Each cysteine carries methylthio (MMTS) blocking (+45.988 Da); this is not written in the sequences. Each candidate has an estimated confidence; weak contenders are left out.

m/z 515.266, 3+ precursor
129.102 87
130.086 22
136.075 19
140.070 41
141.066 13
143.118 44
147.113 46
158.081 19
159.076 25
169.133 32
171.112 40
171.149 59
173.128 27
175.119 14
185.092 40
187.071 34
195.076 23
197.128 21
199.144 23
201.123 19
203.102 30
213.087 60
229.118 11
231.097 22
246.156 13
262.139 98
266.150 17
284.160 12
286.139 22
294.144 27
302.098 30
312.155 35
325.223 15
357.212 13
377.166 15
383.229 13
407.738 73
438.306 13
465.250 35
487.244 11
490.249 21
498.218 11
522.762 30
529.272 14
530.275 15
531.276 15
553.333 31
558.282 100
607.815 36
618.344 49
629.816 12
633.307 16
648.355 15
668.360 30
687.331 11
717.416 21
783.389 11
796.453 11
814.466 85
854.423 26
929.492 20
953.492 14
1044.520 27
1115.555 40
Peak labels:
m/z 147.11: y1 +K
m/z 262.14: y2 +D
m/z 377.17: y3 +D
m/z 490.25: y4 +L
m/z 618.34: y5 +K
m/z 717.42: y6 +V
m/z 814.47: y7 +P
m/z 407.74: y7^2
m/z 929.49: y8 +D
m/z 465.25: y8^2
m/z 1044.52: y9 +D
m/z 522.76: y9^2
m/z 1115.56: y10 +A
m/z 558.28: y10^2
m/z 607.82: y11^2 +V
m/z 231.10: b2 +ET
m/z 129.10: y1-H2O
m/z 130.09: y1-NH3
m/z 796.45: y7-H2O
m/z 213.09: b2-H2O
m/z 312.16: b3-H2O
m/z 203.10: a2
m/z 143.12: int(VA-CO)
m/z 159.08: int(AD-CO)
m/z 169.13: int(PV-CO)
m/z 171.11: int(VA)
m/z 171.15: int(VV-CO)
m/z 173.13: int(TV-CO)
m/z 187.07: int(AD)
m/z 197.13: int(PV)
m/z 199.14: int(VV)
m/z 201.12: int(TV)
m/z 229.12: int(LD)
m/z 286.14: int(VAD)
m/z 302.10: int(ADD)
m/z 325.22: int(PVK)
m/z 357.21: int(KLD)
m/z 438.31: int(PVKL)
m/z 553.33: int(PVKLD)
m/z 668.36: int(PVKLDD)
Proposed sequence: ETVVADDPVKLDDK (very strong, 99%)
Mods: none; Elemental formula: C66H110N16O26; Intensity explained: 78%; Protein: Uncharacterized protein (AXG93_3556s1030, A0A176WJB8); Position in protein: 493-506; Protein's organism: Marchantia polymorpha

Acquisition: The origin of the sample is Marchantia polymorpha. Enzyme used for proteolysis: trypsin. Instrument: Orbitrap Exploris 480; fragmentation: HCD.